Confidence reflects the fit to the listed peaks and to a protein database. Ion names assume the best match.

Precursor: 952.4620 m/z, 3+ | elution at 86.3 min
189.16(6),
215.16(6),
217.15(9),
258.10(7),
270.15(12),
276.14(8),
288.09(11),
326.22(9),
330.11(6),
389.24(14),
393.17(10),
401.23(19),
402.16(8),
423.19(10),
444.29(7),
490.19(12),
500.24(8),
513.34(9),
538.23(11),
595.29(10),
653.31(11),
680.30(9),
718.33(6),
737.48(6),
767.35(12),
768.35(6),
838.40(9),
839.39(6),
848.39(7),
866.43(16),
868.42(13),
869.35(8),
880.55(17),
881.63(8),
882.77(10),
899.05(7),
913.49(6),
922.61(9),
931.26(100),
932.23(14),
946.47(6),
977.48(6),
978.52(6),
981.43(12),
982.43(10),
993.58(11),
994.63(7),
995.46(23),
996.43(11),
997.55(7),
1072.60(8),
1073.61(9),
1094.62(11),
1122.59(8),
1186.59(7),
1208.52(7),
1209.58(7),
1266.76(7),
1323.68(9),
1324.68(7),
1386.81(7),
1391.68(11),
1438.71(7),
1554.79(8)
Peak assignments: b2 (189.16), y2-H2O (258.10), b3-H2O (270.15), y2 (276.14), b3 (288.09), y3 (389.24), b4 (401.23), y4 (490.19), b10++ (595.29), y5 (653.31), b6 (680.30), y6 (767.35), a7 (838.40), b7-H2O (848.39), b7 (866.43), y7 (880.55), y7 13C (881.63), y16++ (882.77), y17++ (931.26), prec-H2O+++ (946.47), b8-H2O (977.48), b8-NH3 (978.52), y8 (993.58), y8 13C (994.63), b8 or y18++ (995.46), y9 (1122.59), y11 (1266.76), y12 (1323.68), y12 13C (1324.68), y13 (1438.71)
Candidates:
1. TSVLC[Trioxidation]KWEPPLDDGGSEIINYTLEK: 0.85
Modified residues: trioxidation on C5 | Monoisotopic mass: 2854.3583 Da | Precursor mass error: +2.1 ppm | Source protein: Titin (TTN, Q8WZ42)

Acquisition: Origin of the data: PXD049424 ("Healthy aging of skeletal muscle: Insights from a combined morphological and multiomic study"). The sample was prepared from Homo sapiens. Sample conditions: material: skeletal muscle biopsy; clinical group: healthy (no neuromuscular disorder); extract: whole tissue protein lysate, tryptic digest. Enzyme: trypsin. The mass spectrometer used was Orbitrap Fusion Lumos, with HCD as the fragmentation method. Expect fragment mass errors of up to 0.5 m/z.